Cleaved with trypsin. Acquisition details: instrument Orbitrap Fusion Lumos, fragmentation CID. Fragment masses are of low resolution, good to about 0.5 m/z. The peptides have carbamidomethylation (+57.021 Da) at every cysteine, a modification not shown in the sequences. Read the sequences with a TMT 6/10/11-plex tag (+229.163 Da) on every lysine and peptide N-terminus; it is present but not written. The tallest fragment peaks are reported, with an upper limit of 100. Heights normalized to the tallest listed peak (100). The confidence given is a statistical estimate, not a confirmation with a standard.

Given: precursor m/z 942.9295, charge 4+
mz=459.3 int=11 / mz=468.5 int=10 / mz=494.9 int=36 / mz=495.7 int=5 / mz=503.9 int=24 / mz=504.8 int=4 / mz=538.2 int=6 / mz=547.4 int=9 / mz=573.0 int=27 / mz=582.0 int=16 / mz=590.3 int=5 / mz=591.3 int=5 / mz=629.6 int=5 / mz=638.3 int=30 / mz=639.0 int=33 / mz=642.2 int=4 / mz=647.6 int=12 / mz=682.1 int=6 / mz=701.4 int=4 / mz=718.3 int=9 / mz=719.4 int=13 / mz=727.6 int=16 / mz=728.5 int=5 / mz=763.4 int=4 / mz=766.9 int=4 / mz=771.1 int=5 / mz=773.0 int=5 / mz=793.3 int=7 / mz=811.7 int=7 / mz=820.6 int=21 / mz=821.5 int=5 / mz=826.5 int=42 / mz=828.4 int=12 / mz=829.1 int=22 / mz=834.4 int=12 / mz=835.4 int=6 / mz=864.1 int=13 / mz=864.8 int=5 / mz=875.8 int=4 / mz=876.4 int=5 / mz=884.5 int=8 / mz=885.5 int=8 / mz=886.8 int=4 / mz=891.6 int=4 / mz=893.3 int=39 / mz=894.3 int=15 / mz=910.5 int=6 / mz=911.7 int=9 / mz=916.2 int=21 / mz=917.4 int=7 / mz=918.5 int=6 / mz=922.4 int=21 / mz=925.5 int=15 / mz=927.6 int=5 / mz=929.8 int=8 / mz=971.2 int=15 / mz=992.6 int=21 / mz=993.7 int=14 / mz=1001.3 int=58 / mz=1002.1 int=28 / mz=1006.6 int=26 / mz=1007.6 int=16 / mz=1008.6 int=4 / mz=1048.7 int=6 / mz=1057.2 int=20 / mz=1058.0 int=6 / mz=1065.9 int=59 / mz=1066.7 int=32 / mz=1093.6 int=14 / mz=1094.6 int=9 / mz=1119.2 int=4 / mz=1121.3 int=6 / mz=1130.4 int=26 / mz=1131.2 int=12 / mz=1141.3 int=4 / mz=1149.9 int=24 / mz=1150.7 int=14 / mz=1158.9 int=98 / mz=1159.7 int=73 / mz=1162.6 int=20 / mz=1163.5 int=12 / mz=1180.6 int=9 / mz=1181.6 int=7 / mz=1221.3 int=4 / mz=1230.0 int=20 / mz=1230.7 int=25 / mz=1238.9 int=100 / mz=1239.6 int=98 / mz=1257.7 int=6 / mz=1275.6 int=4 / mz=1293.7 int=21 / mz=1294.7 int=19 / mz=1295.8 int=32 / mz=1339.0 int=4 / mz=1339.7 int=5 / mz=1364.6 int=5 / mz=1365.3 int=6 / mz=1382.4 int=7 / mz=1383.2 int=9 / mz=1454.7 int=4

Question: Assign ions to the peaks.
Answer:
- 828.4: y13++
- 1001.3: y16++
- 1065.9: y17++
- 1130.4: y18++
- 1158.9: y19++
- 1238.9: y20++
- 826.5: y20+++
- 864.1: y21+++
- 1382.4: y23++
- 590.3: b4
- 719.4: b5
- 834.4: b6
- 1006.6: b8
- 1093.6: b9
- 1180.6: b10
- 1293.7: b11
- 701.4: b5-H2O
- 1162.6: b10-H2O
- 1275.6: b11-H2O
- 835.4: b6 isotope
- 1007.6: b8 isotope
- 1094.6: b9 isotope
- 1163.5: b10-H2O isotope
- 1181.6: b10 isotope
- 1294.7: b11 isotope

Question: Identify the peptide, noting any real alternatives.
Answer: {"DGSTEDTASSLCGEEDTEDEELEAAASHLNK": "confident, 99%"}